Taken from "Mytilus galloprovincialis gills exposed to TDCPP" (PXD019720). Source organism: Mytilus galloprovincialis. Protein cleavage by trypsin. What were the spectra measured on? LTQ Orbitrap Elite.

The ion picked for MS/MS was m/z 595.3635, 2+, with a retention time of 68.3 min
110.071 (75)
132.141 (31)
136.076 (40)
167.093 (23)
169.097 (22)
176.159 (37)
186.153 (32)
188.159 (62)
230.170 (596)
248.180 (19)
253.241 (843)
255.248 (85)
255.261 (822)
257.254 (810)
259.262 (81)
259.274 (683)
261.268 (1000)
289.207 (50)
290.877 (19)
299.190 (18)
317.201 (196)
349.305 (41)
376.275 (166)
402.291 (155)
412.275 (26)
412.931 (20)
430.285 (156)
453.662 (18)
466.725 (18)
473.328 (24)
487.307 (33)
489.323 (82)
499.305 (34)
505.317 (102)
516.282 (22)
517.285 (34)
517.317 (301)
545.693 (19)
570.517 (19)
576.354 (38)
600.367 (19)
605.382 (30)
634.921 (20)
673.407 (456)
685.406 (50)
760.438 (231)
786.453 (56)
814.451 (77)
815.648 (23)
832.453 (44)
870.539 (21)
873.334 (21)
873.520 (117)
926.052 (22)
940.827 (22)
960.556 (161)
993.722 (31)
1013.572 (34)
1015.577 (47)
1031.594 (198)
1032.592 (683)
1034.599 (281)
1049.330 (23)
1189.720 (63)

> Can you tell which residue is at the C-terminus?
Lysine, i.e. K.

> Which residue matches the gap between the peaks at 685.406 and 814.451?
It works out to 129.045, which fits glutamate (E) (residue mass 129.043).

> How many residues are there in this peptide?
7 residues in total.

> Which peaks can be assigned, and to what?
m/z 376.28: y1
m/z 505.32: y2
m/z 576.35: y3
m/z 673.41: y4
m/z 760.44: y5
m/z 873.52: y6
m/z 317.20: b1
m/z 430.29: b2
m/z 517.32: b3
m/z 685.41: b5
m/z 814.45: b6
m/z 487.31: y2-H2O
m/z 412.28: b2-H2O
m/z 499.31: b3-H2O
m/z 289.21: a1
m/z 402.29: a2
m/z 489.32: a3
m/z 786.45: a6
m/z 1189.72: precursor
m/z 230.17: intact tag

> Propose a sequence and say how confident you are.
(+229.16)-SLSPAEK(+229.16)
Match probability: 99%

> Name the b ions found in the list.
b1, b2, b3, b5 and b6.

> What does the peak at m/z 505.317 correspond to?
m/z: 505.317 | Ion: y2 | Description: the last 2 residues (EK), charge 1+

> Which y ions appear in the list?
y1, y2, y3, y4, y5 and y6.